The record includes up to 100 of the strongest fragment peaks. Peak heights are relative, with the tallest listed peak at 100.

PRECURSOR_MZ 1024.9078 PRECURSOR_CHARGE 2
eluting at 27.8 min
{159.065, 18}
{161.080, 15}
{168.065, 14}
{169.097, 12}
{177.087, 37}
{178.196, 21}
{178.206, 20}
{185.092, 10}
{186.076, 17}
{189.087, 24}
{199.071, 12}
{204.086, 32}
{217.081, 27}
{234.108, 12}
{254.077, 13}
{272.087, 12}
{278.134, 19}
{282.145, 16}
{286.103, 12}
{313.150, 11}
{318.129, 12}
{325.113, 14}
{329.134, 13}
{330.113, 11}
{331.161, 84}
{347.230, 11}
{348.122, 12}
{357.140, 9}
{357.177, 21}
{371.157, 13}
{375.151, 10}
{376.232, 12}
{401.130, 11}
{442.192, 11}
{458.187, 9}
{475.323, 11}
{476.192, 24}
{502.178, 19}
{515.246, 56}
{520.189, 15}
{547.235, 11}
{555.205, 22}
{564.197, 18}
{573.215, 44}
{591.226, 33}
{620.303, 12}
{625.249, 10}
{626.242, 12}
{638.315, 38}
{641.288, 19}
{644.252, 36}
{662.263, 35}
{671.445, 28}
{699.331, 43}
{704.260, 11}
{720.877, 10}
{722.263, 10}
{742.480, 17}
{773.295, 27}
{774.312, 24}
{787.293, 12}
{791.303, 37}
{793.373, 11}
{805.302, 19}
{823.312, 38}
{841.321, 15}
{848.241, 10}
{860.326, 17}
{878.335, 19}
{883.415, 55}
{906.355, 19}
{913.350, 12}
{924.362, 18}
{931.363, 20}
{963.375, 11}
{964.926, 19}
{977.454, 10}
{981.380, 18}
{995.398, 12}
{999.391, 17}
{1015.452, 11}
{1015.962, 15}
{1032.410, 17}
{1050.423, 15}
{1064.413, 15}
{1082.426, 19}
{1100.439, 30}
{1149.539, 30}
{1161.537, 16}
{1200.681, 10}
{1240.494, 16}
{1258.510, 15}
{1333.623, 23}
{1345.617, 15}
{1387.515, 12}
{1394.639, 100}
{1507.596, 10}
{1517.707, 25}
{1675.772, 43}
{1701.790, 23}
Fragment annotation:
* 177.087 = y2
* 278.134 = y3
* 625.249 = y6
* 841.321 = y8
* 999.391 = y10
* 1100.439 = y11
* 1258.510 = y13
* 520.189 = b5
* 591.226 = b6
* 662.263 = b7
* 791.303 = b8
* 878.335 = b9
* 1050.423 = b11
* 375.151 = y4-H2O
* 722.263 = y7-H2O
* 823.312 = y8-H2O
* 924.362 = y9-H2O
* 981.380 = y10-H2O
* 1082.426 = y11-H2O
* 1240.494 = y13-H2O
* 272.087 = b3-H2O
* 401.130 = b4-H2O
* 502.178 = b5-H2O
* 573.215 = b6-H2O
* 644.252 = b7-H2O
* 773.295 = b8-H2O
* 860.326 = b9-H2O
* 931.363 = b10-H2O
* 1032.410 = b11-H2O
* 1507.596 = b16-H2O
* 318.129 = int(SET)
* 330.113 = int(DTM-H2O)
* 331.161 = int(ATGT)
* 348.122 = int(DTM)
Top candidate: DSSETAAESATGTTDTMDTSA
Confidence in the match: almost certain
PTMs: none
Molecular formula: C77H125N21O42S
Precursor error: -0.1 ppm
Explained intensity: 37%
Backbone bonds with an ion: 11 of 20
Observed mass: 2047.801 Da
Residues whose order the peaks leave open: D1-T5, G12-T13, T14-D15, T16-D18, S20-A21

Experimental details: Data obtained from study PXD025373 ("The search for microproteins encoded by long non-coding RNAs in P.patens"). The specimen is from Physcomitrium patens. Recorded for this sample: material: gametophore; extract: endogenous peptides. A protease was not used on the sample before the peptides were measured. Acquisition details: instrument Q Exactive HF, fragmentation HCD.